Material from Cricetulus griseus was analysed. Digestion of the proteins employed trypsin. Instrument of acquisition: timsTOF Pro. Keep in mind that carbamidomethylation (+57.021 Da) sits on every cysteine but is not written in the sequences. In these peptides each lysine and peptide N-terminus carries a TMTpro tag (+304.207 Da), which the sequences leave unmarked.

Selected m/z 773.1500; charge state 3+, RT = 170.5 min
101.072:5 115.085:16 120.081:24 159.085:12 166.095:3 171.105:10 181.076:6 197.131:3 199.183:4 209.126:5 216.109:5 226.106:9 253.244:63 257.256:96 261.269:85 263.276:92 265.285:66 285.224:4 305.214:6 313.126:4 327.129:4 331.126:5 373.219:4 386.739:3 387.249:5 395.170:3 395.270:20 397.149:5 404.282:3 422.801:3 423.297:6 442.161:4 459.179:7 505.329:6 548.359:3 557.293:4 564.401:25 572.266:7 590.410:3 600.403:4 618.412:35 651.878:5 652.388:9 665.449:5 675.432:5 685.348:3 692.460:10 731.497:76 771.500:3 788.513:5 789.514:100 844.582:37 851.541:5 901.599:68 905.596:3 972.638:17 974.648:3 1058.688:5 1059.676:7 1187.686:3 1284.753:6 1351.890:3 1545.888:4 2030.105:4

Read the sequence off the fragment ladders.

The neutral mass calculated from the precursor m/z 773.1500 and charge 3+ is 2316.428 Da.

y ladder as read from the C-terminus, with water plus a proton (19.018) as the base:
y2 564.401: +545.383 = a gap (could be K(+304.21) + L/I, in either order)
y3 692.460: +128.059 = Q
y4 789.514: +97.054 = P
Spacing between the final y ion and MH+: 1527.92 = an unassigned stretch

b series, read from the N-terminus, beginning at a proton (1.007):
b1 404.282: +403.275 = V with the terminal +304.21
b2 505.329: +101.047 = T
b3 618.412: +113.083 = L/I
b4 731.497: +113.085 = L/I
b5 844.582: +113.085 = L/I
b6 901.599: +57.017 = G
b7 972.638: +71.039 = A
b8 1059.676: +87.038 = S

Between the cleavages of b 1059.676 and y 789.514, by the precursor mass: 469.25 = an unassigned stretch

Combined: VTLLLGAS(469.25 Da)PQ(545.383 Da). These steps give only the mass of each gap. I and L are not distinguished.

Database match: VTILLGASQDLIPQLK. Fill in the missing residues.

469.25: QDLI, 469.254 by calculation
545.383: LK(+304.21), 545.386 by calculation
Total: 2316.428 Da calculated, 2316.428 Da from the precursor.

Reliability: 99%
Fragment ions:
101.072,Q immonium
305.214,intact tag
331.126,internal SQD
404.282,b1
505.329,b2
564.401,y2
600.403,b3-H2O
618.412,b3
675.432,y3-NH3
692.460,y3
731.497,b4
771.500,y4-H2O
789.514,y4
844.582,b5
901.599,b6
972.638,b7
1059.676,b8
1284.753,b10-H2O